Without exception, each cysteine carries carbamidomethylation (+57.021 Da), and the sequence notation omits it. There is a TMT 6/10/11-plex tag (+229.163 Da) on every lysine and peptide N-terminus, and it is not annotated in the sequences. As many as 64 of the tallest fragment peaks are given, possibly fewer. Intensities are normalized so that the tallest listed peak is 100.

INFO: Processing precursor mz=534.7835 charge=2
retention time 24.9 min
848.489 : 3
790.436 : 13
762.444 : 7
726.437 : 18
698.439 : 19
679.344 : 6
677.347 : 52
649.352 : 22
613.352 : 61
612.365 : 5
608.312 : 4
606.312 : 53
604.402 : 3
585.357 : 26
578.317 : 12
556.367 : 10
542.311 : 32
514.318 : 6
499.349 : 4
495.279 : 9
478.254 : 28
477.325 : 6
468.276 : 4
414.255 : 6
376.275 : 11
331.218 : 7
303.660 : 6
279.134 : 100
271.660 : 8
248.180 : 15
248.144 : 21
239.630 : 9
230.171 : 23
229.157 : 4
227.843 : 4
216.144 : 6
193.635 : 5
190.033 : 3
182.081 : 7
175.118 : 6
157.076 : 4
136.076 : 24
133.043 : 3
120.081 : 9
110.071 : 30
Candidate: TM(+15.99)QALPY 99%
Modifications: oxidation on M2; Precursor mass error: +0.0 ppm; Share of listed intensity explained: 64%
Annotation: 136.076 is immonium Y; 182.081 is y1+; 230.171 is intact tag; 279.134 is y2+; 331.218 is b1+; 414.255 is b2-CH4SO+; 478.254 is b2+; 542.311 is b3-CH4SO+; 578.317 is a3+; 606.312 is b3+; 613.352 is b4-CH4SO+; 649.352 is a4+; 677.347 is b4+; 726.437 is b5-CH4SO+; 790.436 is b5+

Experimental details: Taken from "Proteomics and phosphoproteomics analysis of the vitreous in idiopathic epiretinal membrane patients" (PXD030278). Derived from Homo sapiens. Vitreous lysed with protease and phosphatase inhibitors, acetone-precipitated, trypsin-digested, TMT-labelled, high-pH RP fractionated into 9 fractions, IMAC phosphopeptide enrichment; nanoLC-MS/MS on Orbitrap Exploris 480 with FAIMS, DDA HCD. The protein sample was treated with trypsin for digestion. Spectra were acquired by HCD fragmentation; the instrument was Orbitrap Exploris 480.